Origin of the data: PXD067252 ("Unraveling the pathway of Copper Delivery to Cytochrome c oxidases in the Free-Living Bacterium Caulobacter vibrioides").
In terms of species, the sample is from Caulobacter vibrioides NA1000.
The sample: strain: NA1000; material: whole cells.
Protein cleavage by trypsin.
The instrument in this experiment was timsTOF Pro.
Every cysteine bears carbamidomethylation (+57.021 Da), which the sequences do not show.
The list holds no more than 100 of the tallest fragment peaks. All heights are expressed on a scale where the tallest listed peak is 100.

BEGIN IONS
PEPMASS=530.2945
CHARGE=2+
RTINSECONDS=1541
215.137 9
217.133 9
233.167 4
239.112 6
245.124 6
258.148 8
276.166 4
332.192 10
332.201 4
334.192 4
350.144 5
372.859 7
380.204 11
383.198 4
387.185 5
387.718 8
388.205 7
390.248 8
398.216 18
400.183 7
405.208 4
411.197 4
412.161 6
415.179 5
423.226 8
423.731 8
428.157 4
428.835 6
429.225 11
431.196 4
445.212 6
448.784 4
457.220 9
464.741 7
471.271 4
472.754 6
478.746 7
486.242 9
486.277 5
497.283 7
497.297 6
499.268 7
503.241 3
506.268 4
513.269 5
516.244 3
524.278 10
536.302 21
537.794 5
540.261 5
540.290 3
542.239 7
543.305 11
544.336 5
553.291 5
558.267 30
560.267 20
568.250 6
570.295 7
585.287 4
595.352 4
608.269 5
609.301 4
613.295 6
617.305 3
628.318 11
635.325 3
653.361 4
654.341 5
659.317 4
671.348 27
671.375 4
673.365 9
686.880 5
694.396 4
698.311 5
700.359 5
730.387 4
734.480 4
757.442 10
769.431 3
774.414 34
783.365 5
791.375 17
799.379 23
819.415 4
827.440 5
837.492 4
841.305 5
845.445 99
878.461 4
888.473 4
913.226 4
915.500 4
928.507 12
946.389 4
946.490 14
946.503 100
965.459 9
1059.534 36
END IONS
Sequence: ITATHFLEK
Chance of being right: 0.99
Close rivals: -
Mods: none; Precursor mass error: -1.5 ppm; Matched intensity: 40%; Bond coverage: 6 of 8; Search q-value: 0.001; Protein match: Glutathione synthetase (gshB, Q9ABS9); Observed mass: 1058.574 Da; Cleavage: one end was not made by the enzyme
Identified fragments:
mz,ion
536.302,y4
673.365,y5
774.414,y6
845.445,y7
423.226,y7 2+
946.503,y8
215.137,b2
524.278,b5
671.348,b6
258.148,y2-H2O
827.440,y7-H2O
464.741,y8-H2O 2+
506.268,b5-H2O
398.216,internal HFL
411.197,internal TATH
457.220,internal ATHF
423.731,y7 2+ 13C